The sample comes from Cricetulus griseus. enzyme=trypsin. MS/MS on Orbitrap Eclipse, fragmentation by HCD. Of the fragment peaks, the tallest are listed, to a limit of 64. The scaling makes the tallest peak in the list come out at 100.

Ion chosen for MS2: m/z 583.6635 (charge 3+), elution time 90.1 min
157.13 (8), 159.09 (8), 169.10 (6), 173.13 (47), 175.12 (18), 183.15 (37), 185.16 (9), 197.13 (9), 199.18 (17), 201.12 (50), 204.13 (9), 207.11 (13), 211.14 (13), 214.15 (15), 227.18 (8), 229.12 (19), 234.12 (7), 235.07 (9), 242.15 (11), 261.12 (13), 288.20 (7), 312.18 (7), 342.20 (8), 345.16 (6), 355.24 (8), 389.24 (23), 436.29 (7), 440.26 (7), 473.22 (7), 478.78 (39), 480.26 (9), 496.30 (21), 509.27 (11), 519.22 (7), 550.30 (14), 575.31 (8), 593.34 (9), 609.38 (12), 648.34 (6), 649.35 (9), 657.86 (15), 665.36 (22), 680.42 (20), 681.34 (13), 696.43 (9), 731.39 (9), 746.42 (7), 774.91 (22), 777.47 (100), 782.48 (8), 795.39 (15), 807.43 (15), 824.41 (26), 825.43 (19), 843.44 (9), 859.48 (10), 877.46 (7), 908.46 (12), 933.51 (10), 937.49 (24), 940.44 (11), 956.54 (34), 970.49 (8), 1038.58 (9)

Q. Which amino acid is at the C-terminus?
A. The residue is arginine (R).

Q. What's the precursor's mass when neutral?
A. 1747.969 Da = 3 × (m/z − 1.00728).

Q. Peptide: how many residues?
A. Length: 15 residues.

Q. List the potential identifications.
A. QLLVEQNFPAIAIHR
Chance of being right: 99%

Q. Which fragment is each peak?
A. {"175.12": "y1", "312.18": "y2", "496.30": "y4", "609.38": "y5", "680.42": "y6", "777.47": "y7", "389.24": "y7++", "1038.58": "y9", "648.34": "y11++", "242.15": "b2", "355.24": "b3", "575.31": "y10-NH3++", "436.29": "b4-H2O", "807.43": "b7-H2O", "214.15": "a2", "342.20": "internal LVE", "519.22": "internal EQNF"}

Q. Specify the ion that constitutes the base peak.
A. The ion observed at m/z 777.47 is y7. It represents the last 7 residues (PAIAIHR), charge 1+.